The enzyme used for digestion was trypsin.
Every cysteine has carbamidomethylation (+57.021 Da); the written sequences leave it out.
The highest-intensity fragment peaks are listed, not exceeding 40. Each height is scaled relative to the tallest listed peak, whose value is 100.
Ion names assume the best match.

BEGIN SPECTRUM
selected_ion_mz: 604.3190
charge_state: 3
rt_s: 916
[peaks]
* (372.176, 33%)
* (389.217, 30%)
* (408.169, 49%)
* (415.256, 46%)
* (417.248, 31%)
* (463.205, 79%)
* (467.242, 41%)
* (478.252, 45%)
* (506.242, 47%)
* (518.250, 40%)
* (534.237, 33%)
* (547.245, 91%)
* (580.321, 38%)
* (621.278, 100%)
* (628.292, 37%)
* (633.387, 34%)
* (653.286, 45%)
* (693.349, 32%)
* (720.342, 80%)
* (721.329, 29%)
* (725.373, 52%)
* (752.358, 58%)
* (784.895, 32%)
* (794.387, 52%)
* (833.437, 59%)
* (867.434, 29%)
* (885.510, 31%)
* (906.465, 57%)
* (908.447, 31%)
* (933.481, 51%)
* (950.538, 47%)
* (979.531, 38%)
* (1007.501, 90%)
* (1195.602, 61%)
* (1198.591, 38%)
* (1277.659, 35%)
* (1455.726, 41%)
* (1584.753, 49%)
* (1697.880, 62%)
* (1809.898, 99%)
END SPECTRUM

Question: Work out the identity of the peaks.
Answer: y4 at 463.205 | y5 at 534.237 | y6 at 621.278 | y7 at 720.342 | y8 at 833.437 | y11 at 1198.591 | y14 at 1455.726 | y15 at 1584.753 | y16 at 1697.880

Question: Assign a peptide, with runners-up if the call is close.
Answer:
1. LIEGLSHEVIVSAACGR | near certain

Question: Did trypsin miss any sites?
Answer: None were missed.